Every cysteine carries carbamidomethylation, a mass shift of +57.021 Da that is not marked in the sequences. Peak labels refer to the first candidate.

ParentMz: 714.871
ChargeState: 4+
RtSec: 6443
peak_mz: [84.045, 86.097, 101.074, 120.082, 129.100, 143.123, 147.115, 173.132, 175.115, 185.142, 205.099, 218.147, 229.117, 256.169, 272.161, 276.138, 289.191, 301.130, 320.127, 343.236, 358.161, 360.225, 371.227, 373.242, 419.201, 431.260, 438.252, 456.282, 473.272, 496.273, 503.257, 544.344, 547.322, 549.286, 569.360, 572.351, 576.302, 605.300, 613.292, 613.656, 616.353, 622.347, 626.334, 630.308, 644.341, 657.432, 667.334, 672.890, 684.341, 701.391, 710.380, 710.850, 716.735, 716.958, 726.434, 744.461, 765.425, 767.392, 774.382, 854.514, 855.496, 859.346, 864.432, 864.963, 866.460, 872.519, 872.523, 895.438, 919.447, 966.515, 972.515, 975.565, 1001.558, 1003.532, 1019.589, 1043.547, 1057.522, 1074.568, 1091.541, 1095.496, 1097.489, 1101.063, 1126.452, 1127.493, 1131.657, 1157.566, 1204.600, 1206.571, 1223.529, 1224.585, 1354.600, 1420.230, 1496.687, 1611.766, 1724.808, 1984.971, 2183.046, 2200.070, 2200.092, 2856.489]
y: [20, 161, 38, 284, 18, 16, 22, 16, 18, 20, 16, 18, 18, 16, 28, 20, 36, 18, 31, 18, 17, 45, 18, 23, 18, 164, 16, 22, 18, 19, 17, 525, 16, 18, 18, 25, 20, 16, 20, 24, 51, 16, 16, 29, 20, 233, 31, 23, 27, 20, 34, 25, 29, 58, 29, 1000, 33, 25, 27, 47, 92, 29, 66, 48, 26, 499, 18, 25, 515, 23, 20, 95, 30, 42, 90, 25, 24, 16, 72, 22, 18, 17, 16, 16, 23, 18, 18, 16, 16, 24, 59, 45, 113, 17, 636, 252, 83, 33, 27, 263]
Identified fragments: 84.05 [immonium E-H2O] | 86.10 [immonium L/I] | 120.08 [immonium F] | 147.12 [y1] | 173.13 [a2] | 218.15 [y2] | 229.12 [int. ID] | 272.16 [b3] | 289.19 [y3] | 343.24 [a4] | 358.16 [int. EID] | 360.23 [y4] | 371.23 [b4] | 431.26 [y5] | 544.34 [y6] | 613.29 [b16³⁺] | 657.43 [y7] | 684.34 [b12²⁺] | 710.38 [parent-H2O⁴⁺] | 744.46 [y8] | 767.39 [b7] | 854.51 [y9-H2O] | 855.50 [y9-NH3] | 866.46 [b8] | 872.52 [y9] | 919.45 [b16²⁺] | 1001.56 [y10-H2O] | 1003.53 [b9] | 1019.59 [y10] | 1091.54 [b19-H2O²⁺] | 1204.60 [b11] | 1496.69 [b13] | 1724.81 [b15] | 1984.97 [b17] | 2183.05 [b19-NH3] | 2200.07 [b19] | 2856.49 [parent]
Suggested sequence: ISAVMQHVHSNYEIDLFQSLLAAAAK, 99%
Elemental formula: C128H202N34O38S
Monoisotopic mass: 2855.4640 Da
Matched intensity: 77%
Cleavages seen: 19 of 25
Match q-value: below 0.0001
Measured neutral mass: 2855.455 Da

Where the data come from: Sample from Pseudomonas fluorescens. Sample details: material: cells; medium: BHI broth; time: 24 h growth; extract: whole-cell lysate, tryptic digest. The protease used was trypsin. Mass spectrometer: TripleTOF 6600.